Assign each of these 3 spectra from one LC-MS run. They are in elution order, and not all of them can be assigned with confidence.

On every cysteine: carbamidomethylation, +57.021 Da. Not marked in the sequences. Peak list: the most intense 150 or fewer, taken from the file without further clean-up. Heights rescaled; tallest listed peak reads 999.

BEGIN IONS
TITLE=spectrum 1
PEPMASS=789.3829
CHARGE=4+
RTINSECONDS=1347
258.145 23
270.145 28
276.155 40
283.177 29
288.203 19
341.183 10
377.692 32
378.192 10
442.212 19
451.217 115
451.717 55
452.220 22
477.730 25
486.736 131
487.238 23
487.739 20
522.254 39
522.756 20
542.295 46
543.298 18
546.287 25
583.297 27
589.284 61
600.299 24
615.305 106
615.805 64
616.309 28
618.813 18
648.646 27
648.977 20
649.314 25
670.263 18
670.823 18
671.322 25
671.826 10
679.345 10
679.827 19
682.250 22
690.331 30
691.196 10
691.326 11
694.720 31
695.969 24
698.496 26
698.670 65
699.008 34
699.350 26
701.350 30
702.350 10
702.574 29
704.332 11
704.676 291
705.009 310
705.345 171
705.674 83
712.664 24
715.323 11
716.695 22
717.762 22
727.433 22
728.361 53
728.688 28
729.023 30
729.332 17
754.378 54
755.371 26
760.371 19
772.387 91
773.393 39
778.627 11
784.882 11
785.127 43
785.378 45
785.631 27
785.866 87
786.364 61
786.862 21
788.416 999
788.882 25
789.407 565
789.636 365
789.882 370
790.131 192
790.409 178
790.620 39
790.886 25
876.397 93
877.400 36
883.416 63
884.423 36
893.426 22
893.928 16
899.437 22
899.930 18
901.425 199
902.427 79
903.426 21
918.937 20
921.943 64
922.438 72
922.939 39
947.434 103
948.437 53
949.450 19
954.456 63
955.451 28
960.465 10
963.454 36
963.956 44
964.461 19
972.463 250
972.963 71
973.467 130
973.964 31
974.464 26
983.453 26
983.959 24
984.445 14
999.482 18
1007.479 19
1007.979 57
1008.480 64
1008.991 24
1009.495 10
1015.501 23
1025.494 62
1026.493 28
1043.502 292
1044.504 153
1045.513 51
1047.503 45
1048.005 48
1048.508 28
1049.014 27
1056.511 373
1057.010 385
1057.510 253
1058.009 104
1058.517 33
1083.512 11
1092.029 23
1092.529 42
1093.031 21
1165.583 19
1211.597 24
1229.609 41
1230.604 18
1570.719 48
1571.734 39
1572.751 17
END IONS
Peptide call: (+26)-KGEGTTTAEAAPATGSKPDEPGKAGETPSEEK (prob. 60%) / something unlisted (prob. 40%)
Assigned peaks: 258.145: y2-H2O | 270.145: internal PAT | 276.155: y2 | 283.177: internal PGK | 341.183: b3 | 377.692: b8-H2O++ | 378.192: b8-H2O++ isotope | 442.212: b9-H2O++ | 451.217: b9++ | 451.717: b9++ isotope | 452.220: b9++ 2nd isotope | 477.730: b10-H2O++ | 486.736: b10++ | 487.238: b10++ isotope | 487.739: b10++ 2nd isotope | 522.254: b11++ | 522.756: b11++ isotope | 542.295: internal PATGSK | 543.298: internal PATGSK isotope | 589.284: y5 | 600.299: b6 | 615.305: y12++ | 615.805: y12++ isotope | 616.309: y12++ 2nd isotope | 648.646: y19+++ | 648.977: y19+++ isotope | 649.314: y19+++ 2nd isotope | 670.823: y13-H2O++ | 671.322: y13-H2O++ isotope | 671.826: y13-H2O++ 2nd isotope | 679.827: y13++ | 690.331: y6 | 701.350: b7 | 702.350: b7 isotope | 704.676: y21+++ | 705.009: y21+++ isotope | 705.345: y21+++ 2nd isotope | 705.674: y21+++ 3rd isotope | 728.361: y22+++ | 754.378: b8-H2O | 760.371: b24+++ | 772.387: b8 | 773.393: b8 isotope | 784.882: prec-H2O++++ | 785.127: prec-NH3++++ | 785.378: prec-NH3++++ isotope | 785.631: prec-NH3++++ 2nd isotope | 785.866: y15++ | 786.364: y15++ isotope | 786.862: y15++ 2nd isotope | 876.397: y8 | 877.400: y8 isotope | 883.416: b9-H2O | 884.423: b9-H2O isotope | 893.426: y17++ | 893.928: y17++ isotope | 901.425: b9 | 902.427: b9 isotope | 903.426: b9 2nd isotope | 921.943: y18++ | 922.438: y18++ isotope | 922.939: y18++ 2nd isotope | 947.434: y9 | 948.437: y9 isotope | 954.456: b10-H2O | 955.451: b10-H2O isotope | 960.465: b30+++ | 963.454: b20++ | 963.956: b20++ isotope | 964.461: b20++ 2nd isotope | 972.463: b10 | 973.467: b10 isotope | 974.464: b10 2nd isotope | 999.482: y20-NH3++ | 1007.979: y20++ | 1008.480: y20++ isotope | 1015.501: a11 | 1025.494: b11-H2O | 1026.493: b11-H2O isotope | 1043.502: b11 | 1044.504: b11 isotope | 1045.513: b11 2nd isotope | 1047.503: y21-H2O++ | 1048.005: y21-H2O++ isotope | 1048.508: y21-H2O++ 2nd isotope | 1049.014: y21-H2O++ 3rd isotope | 1056.511: y21++ | 1057.010: y21++ isotope | 1057.510: y21++ 2nd isotope | 1058.009: y21++ 3rd isotope | 1083.512: y22-NH3++ | 1092.029: y22++ | 1092.529: y22++ isotope | 1093.031: y22++ 2nd isotope | 1211.597: b13 | 1229.609: y12 | 1230.604: y12 isotope | 1570.719: y15 | 1571.734: y15 isotope

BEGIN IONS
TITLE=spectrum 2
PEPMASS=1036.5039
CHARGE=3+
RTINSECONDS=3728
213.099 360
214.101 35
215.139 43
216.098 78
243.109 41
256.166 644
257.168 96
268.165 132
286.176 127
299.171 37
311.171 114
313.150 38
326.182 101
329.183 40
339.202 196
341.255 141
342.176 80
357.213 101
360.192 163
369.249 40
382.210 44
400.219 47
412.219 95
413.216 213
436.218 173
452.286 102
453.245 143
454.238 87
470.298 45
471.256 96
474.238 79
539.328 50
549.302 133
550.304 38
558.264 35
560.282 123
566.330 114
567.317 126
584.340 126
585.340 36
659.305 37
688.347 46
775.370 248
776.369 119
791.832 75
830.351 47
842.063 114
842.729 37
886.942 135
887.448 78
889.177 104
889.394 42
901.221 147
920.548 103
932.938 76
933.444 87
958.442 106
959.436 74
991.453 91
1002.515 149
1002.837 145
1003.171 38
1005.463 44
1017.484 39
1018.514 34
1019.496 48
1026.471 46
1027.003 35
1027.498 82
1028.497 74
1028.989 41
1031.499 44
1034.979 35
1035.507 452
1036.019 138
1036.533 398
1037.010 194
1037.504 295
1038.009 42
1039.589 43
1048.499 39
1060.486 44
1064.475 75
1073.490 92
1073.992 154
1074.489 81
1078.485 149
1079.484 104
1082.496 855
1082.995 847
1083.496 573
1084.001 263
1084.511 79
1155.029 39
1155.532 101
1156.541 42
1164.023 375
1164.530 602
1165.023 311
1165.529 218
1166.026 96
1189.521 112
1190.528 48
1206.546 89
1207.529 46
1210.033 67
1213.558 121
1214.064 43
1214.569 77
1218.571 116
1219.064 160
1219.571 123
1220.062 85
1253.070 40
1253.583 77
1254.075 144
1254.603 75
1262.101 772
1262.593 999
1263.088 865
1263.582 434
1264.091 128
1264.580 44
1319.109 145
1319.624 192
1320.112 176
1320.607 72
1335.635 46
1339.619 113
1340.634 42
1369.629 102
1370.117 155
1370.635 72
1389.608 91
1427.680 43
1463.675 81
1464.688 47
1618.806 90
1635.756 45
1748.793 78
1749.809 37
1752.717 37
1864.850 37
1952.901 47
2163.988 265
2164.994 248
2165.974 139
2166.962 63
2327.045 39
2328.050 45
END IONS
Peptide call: IAALTNPVYPSDQTTAEKQSTDSGAFSIGH selected as M+1 (prob. 99%)
PTMs: none | Intensity explained: 65% | Source protein: P2X purinoceptor 3 (P2RX3, P56373) | Protein positions: 368-397 | Taxon: Homo sapiens | Order taken from the database: I1-A3, P10-D12, Q13-T14, T15-A16, E17-K18, T21-D22, G24-A25, G29-H30
Assigned peaks: 213.099: y2 | 214.101: y2 isotope | 215.139: internal LT | 216.098: internal TN | 256.166: b3 | 257.168: b3 isotope | 268.165: internal ALT-H2O | 286.176: internal ALT | 311.171: internal NPV | 313.150: internal TNP | 326.182: y3 | 329.183: internal LTN | 341.255: a4 | 357.213: internal AALT | 360.192: internal PVY | 369.249: b4 | 400.219: internal ALTN | 412.219: internal TNPV | 413.216: y4 | 452.286: b5-H2O | 470.298: b5 | 474.238: internal NPVY | 560.282: y5 | 566.330: b6-H2O | 567.317: b6-NH3 | 584.340: b6 | 585.340: b6 isotope | 659.305: y13-NH3++ | 688.347: y7 | 775.370: y8 | 776.369: y8 isotope | 932.938: y18++ | 933.444: y18++ isotope | 991.453: y10 | 1060.486: y11-H2O | 1073.490: y21-H2O++ | 1073.992: y21-NH3++ | 1074.489: y21-NH3++ isotope | 1078.485: y11 | 1079.484: y11 isotope | 1082.496: y21++ | 1082.995: y21++ isotope | 1083.496: y21++ 2nd isotope | 1084.001: y21++ 3rd isotope | 1155.029: y22-H2O++ | 1155.532: y22-H2O++ isotope | 1164.023: y22++ | 1164.530: y22++ isotope | 1165.023: y22++ 2nd isotope | 1165.529: y22++ 3rd isotope | 1189.521: y12-NH3 | 1190.528: y12-NH3 isotope | 1206.546: y12 | 1213.558: y23++ | 1214.064: y23++ isotope | 1214.569: y23++ 2nd isotope | 1253.070: y24-H2O++ | 1253.583: y24-NH3++ | 1254.075: y24-NH3++ isotope | 1262.101: y24++ | 1262.593: y24++ isotope | 1263.088: y24++ 2nd isotope | 1263.582: y24++ 3rd isotope | 1319.109: y25++ | 1369.629: y26++ | 1463.675: y14 | 1464.688: y14 isotope | 1635.756: y16 | 1864.850: y18 | 2163.988: y21 | 2164.994: y21 isotope | 2327.045: y22 | 2328.050: y22 isotope

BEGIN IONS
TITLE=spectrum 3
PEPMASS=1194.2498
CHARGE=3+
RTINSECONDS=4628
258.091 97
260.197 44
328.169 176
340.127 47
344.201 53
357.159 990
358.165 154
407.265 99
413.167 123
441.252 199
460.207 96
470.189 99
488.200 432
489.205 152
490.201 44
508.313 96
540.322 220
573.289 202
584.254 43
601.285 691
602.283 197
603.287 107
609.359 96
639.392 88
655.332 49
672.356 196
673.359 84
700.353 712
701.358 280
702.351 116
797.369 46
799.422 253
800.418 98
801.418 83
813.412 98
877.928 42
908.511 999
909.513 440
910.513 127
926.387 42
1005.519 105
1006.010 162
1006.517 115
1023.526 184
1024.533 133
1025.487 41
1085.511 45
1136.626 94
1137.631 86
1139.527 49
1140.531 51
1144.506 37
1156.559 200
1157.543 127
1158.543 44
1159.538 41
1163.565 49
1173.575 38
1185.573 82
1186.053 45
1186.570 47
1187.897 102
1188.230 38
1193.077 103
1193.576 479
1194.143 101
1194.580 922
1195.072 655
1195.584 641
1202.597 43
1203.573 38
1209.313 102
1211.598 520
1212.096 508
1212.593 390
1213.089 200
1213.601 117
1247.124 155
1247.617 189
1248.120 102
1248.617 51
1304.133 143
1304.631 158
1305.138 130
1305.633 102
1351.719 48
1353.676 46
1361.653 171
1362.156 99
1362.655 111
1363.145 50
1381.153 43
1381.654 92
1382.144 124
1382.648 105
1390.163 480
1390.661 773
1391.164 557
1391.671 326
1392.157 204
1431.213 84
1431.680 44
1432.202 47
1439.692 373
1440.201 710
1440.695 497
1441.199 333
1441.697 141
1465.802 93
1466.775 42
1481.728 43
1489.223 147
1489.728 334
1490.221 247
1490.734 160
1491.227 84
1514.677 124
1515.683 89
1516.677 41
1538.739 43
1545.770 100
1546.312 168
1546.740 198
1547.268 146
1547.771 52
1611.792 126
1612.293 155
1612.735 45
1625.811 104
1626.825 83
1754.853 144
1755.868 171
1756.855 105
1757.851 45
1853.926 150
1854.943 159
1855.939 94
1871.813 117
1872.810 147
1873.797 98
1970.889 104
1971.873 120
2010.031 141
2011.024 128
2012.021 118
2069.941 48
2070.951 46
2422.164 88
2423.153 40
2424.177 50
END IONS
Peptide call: CPVMLVVGDNAPAEDGVVECNSKLDPTTTTFLK selected as M+3 (prob. 99%)
PTMs: only the fixed ones | Intensity explained: 72% | Source protein: Protein NDRG4 (NDRG4, Q9ULP0) | Protein positions: 227-259 | Taxon: Homo sapiens | Order taken from the database: C1-P2, P12-D15, G16-V17, N21-K23, P26-T28, L32-K33
Assigned peaks: 258.091: b2 | 260.197: y2 | 328.169: internal PVM | 344.201: internal VML | 357.159: b3 | 358.165: b3 isotope | 407.265: y3 | 413.167: internal PAED | 441.252: internal PVML | 460.207: a4 | 470.189: b4-H2O | 488.200: b4 | 489.205: b4 isotope | 508.313: y4 | 540.322: internal PVMLV | 573.289: a5 | 601.285: b5 | 602.283: b5 isotope | 603.287: b5 2nd isotope | 609.359: y5 | 639.392: internal PVMLVV | 672.356: a6 | 673.359: a6 isotope | 700.353: b6 | 701.358: b6 isotope | 799.422: b7 | 800.418: b7 isotope | 801.418: b7 2nd isotope | 813.412: y14++ | 877.928: y15++ | 908.511: y8 | 909.513: y8 isotope | 910.513: y8 2nd isotope | 1005.519: y18++ | 1023.526: y9 | 1024.533: y9 isotope | 1085.511: b10 | 1136.626: y10 | 1137.631: y10 isotope | 1139.527: b11-NH3 | 1140.531: b11-NH3 isotope | 1156.559: b11 | 1202.597: y22-H2O++ | 1211.598: y22++ | 1212.096: y22++ isotope | 1212.593: y22++ 2nd isotope | 1213.089: y22++ 3rd isotope | 1247.124: y23++ | 1247.617: y23++ isotope | 1248.120: y23++ 2nd isotope | 1248.617: y23++ 3rd isotope | 1304.133: y24++ | 1304.631: y24++ isotope | 1305.138: y24++ 2nd isotope | 1305.633: y24++ 3rd isotope | 1361.653: y25++ | 1362.156: y25++ isotope | 1362.655: y25++ 2nd isotope | 1381.153: y26-H2O++ | 1381.654: y26-NH3++ | 1382.144: y26-NH3++ isotope | 1382.648: y26-NH3++ 2nd isotope | 1390.163: y26++ | 1390.661: y26++ isotope | 1391.164: y26++ 2nd isotope | 1391.671: y26++ 3rd isotope | 1439.692: y27++ | 1440.201: y27++ isotope | 1440.695: y27++ 2nd isotope | 1441.199: y27++ 3rd isotope | 1465.802: y13 | 1489.223: y28++ | 1489.728: y28++ isotope | 1490.221: y28++ 2nd isotope | 1490.734: y28++ 3rd isotope | 1545.770: y29++ | 1625.811: y14 | 1626.825: y14 isotope | 1754.853: y15 | 1755.868: y15 isotope | 1853.926: y16 | 1854.943: y16 isotope | 1855.939: y16 2nd isotope | 2010.031: y18 | 2011.024: y18 isotope | 2012.021: y18 2nd isotope | 2422.164: y22 | 2423.153: y22 isotope

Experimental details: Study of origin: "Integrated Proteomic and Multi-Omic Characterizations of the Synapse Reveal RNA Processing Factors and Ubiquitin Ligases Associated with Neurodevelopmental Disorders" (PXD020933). Species listed for the study: Homo sapiens and Mus musculus. The sample: strain: hiPSC-derived induced neurons; material: induced neurons; time: 3 weeks; extract: postsynaptic density fraction. Digestion was done with trypsin. MS/MS on Q Exactive, fragmentation by HCD.